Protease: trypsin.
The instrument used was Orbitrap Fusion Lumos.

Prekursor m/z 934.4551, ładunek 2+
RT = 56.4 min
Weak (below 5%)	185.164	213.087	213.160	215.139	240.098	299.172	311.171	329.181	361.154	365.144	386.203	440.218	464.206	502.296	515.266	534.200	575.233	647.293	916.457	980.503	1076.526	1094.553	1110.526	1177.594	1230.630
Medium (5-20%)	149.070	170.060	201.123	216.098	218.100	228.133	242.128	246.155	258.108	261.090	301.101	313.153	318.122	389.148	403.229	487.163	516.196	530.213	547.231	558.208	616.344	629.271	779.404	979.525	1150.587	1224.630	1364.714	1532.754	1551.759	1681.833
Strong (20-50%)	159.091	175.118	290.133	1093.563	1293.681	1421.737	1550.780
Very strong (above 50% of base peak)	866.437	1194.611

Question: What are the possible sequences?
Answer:
1. WMEGAVTNISYNVLDR [near certain]

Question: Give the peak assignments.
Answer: 159.091: immonium W, 175.118: y1, 185.164: int. VL-CO, 201.123: int. VT, 213.160: int. VL, 216.098: int. TN, 228.133: int. NI, 240.098: int. EGA-H2O, 258.108: int. EGA, 261.090: int. ME, 290.133: a2, 311.171: int. TNI-H2O, 329.181: int. TNI, 365.144: int. SYN, 386.203: y3-NH3, 389.148: int. MEGA, 403.229: y3, 502.296: y4, 547.231: a5, 575.233: b5, 616.344: y5, 779.404: y6, 866.437: y7, 979.525: y8, 1076.526: y9-NH3, 1093.563: y9, 1177.594: y10-NH3, 1194.611: y10, 1293.681: y11, 1364.714: y12, 1421.737: y13, 1532.754: y14-H2O, 1550.780: y14, 1681.833: y15

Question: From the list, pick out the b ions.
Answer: b5.